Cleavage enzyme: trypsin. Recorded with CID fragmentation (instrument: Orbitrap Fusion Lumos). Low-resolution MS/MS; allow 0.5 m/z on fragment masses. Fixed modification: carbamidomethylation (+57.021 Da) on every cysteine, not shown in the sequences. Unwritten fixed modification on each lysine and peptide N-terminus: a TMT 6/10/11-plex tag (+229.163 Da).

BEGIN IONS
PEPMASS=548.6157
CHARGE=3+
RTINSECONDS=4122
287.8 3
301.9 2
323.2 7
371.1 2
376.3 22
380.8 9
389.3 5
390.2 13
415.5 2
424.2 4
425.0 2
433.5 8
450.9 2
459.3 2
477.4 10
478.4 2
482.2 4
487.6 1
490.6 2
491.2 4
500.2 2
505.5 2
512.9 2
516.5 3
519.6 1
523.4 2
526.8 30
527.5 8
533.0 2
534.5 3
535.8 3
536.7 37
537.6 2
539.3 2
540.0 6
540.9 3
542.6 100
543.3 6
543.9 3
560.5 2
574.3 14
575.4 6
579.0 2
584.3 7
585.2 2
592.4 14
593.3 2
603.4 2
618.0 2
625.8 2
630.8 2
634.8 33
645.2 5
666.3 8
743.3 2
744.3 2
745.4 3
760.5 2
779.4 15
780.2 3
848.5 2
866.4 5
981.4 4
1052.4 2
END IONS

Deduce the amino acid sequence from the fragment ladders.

Taking the precursor at m/z 548.6157 with its charge of 3+, we get a neutral mass of 1642.825 Da.

For the y series, read from the C-terminus and start from water plus a proton (19.018):
y1 376.3: +357.3 = K(+229.16)
y2 477.4: +101.1 = T
y3 592.4: +115.0 = D
Subtracting the last y ion from MH+: 1051.4 = a gap, not read here

The b series goes from the N-terminus, and its starting value is a proton (1.007):
b1 390.2: +389.2 = C(+57.02) with the terminal +229.16
b3 666.3: +276.1 = possibly E + F, or E + M(+15.99), or L/I + Y (order not shown)
b4 779.4: +113.1 = L/I
b5 866.4: +87.0 = S
b6 981.4: +115.0 = D

Across the two ladders, b 981.4 to the complement of y 592.4: 71.0 = A

From these steps alone: C<276.1>LSDADTK. Leu and Ile weigh the same, so both are written L.

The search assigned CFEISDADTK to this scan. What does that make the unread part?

Gap 276.1 -> FE (276.111)
The peptide's calculated mass is 1642.828 Da.

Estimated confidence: 99%
Labelled peaks:
y1: 376.3
y5-H2O++: 380.8
b1: 390.2
y2: 477.4
y2 iso1: 478.4
b6-H2O++: 482.2
b6++: 491.2
b7++: 526.8
precursor-H2O+++: 542.6
y3-H2O: 574.3
b8++: 584.3
y3: 592.4
y3 iso1: 593.3
b9++: 634.8
b3: 666.3
b4: 779.4
b4 iso1: 780.2
b5: 866.4
b6: 981.4